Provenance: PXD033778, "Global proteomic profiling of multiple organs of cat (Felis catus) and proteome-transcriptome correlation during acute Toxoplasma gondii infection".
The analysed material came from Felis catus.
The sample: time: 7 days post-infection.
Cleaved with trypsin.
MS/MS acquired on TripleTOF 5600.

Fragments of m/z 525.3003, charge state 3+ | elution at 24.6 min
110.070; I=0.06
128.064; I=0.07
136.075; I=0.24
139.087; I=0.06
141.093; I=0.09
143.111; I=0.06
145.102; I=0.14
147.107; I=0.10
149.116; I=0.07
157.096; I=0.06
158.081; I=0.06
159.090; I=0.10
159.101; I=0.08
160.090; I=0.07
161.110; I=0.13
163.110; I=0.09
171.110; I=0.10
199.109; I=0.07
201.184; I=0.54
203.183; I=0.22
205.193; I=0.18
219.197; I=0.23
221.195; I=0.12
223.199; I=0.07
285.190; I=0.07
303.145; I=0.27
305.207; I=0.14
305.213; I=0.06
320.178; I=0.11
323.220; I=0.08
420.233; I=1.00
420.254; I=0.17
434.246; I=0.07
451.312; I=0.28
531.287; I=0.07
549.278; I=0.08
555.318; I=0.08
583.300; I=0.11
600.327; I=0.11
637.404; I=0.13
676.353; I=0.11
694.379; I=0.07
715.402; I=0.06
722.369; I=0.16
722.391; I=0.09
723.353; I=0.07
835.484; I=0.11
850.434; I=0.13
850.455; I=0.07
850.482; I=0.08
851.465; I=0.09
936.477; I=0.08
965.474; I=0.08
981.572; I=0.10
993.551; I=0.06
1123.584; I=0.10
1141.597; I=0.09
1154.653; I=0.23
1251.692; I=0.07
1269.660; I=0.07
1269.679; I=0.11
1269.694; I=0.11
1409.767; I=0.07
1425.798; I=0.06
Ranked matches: {"[+304.2054]-DYRPTWK[+304.2054]": 0.98}
Mods: an iTRAQ 8-plex tag on the N-terminus and an iTRAQ 8-plex tag on K7
Precursor mass error: -5.3 ppm
Explained intensity: 31%
Cleavages seen: 5 of 6
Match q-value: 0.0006
Protein match: Lysosomal alpha-mannosidase (MAN2B1, O46432)
Residues: 756-762
Order not fixed by the main ion series: P4-T5
Fragment annotation:
imm Y: 136.08
imm W: 159.09
b1: 420.23
y1: 451.31
a2: 555.32
b2: 583.30
y2: 637.40
b3-NH3: 722.37
y4: 835.48
b6: 1123.58
y6: 1154.65